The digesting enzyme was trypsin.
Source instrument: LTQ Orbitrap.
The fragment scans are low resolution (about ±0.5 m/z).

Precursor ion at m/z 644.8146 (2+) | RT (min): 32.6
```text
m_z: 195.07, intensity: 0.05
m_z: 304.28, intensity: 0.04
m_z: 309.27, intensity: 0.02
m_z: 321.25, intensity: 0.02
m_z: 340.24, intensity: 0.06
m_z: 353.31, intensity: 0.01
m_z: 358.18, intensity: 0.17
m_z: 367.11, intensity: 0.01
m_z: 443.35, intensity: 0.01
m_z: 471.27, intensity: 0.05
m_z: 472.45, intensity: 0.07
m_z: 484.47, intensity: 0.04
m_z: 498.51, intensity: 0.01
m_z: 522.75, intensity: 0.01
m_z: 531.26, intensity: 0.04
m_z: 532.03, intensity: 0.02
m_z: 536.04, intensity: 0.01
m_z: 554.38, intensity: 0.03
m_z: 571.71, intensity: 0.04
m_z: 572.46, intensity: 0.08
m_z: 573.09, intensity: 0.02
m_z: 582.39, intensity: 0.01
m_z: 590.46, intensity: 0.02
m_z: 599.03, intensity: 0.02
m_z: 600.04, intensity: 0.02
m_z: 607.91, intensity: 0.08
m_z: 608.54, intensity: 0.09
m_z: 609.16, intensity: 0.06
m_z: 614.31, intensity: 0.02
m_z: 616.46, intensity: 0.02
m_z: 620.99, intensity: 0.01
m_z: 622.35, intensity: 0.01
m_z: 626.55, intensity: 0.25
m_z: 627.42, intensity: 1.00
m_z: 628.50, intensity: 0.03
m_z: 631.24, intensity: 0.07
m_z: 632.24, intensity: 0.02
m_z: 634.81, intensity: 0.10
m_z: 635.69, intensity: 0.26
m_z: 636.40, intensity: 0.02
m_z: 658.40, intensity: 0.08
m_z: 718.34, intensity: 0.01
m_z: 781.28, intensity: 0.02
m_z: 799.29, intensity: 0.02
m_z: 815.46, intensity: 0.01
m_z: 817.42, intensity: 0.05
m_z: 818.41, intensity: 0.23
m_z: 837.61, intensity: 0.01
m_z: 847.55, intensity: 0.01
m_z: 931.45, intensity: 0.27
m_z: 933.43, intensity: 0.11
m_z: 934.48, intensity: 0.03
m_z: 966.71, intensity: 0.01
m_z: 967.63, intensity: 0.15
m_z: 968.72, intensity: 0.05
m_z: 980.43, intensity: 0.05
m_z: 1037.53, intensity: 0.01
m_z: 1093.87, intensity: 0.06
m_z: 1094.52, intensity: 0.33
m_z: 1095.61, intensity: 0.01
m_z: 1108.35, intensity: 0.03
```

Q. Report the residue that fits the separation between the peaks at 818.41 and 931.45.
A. Here the gap is 113.04, a match for leucine or isoleucine (L/I) with its residue mass of 113.08.

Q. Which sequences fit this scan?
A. GHYLC[Carbamidomethyl]SVYGAR[Label:13C(6)] [firm, 99%]

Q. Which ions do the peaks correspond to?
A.
y9	1094.52
y8	931.45
precursor-H2O++	635.69
y7	818.41
b3	358.18
y6	658.40
y4	472.45
b5	631.24
b3-H2O	340.24
b7	817.42
b4	471.27
b2	195.07
b8	980.43
y5-NH3	554.38
y3	309.27
y10++	616.46
b5 13C	632.24
y9 13C	1095.61
b6	718.34

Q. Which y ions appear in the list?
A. y3, y4, y6, y7, y8, y9 and y10.

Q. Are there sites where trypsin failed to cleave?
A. Zero missed sites.

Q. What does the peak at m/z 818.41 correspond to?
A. The ion observed at m/z 818.41 is y7. It represents the last 7 residues (CSVYGAR), charge 1+.

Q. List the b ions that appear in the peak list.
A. b2, b3, b4, b5, b6, b7 and b8.